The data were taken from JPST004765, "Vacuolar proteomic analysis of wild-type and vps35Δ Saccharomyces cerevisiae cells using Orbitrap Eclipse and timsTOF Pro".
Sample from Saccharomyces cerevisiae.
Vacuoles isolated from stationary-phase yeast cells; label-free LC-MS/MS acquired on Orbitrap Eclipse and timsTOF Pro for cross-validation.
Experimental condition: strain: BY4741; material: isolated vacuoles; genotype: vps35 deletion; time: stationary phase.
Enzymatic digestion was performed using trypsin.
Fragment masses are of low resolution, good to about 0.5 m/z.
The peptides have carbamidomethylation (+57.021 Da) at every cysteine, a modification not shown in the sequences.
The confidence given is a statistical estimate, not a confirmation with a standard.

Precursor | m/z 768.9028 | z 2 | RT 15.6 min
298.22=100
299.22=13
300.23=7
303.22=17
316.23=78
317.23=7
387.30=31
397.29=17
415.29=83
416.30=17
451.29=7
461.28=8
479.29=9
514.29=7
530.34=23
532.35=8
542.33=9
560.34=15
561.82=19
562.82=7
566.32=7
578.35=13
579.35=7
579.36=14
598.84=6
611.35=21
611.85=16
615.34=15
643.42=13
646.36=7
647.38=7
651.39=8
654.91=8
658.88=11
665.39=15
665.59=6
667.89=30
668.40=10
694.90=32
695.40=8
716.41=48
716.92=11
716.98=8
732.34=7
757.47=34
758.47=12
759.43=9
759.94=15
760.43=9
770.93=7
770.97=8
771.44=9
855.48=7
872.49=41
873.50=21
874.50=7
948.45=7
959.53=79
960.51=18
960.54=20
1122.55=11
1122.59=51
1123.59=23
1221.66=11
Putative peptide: TTLVYSDNLNLQR
Confidence in the match: 99%
Close rivals: none
Modifications: none
Elemental formula: C66H109N19O23
Error: -2.2 ppm
Cleavages seen: 10 of 12
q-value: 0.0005
Source protein: Vacuolar protein 8 (VAC8, P39968)
Organism: Saccharomyces cerevisiae
Neutral mass: 1535.791 Da
Cleavage: one end was not made by the enzyme
Order not shown by the fragments: Q12-R13
Assignments: 298.22 -> b3-18 | 303.22 -> y2 | 316.23 -> b3 | 387.30 -> a4 | 397.29 -> b4-18 | 415.29 -> b4 | 416.30 -> y3 | 530.34 -> y4 | 560.34 -> b5-18 | 561.82 -> y9(2+) | 578.35 -> b5 | 611.35 -> y10(2+) | 643.42 -> y5 | 665.39 -> b6 | 667.89 -> y11(2+) | 757.47 -> y6 | 758.47 -> y6 13C | 759.94 -> precursor-18(2+) | 855.48 -> y7-17 | 872.49 -> y7 | 873.50 -> y7 13C | 959.53 -> y8 | 960.51 -> y8 13C | 1122.59 -> y9 | 1123.59 -> y9 13C | 1221.66 -> y10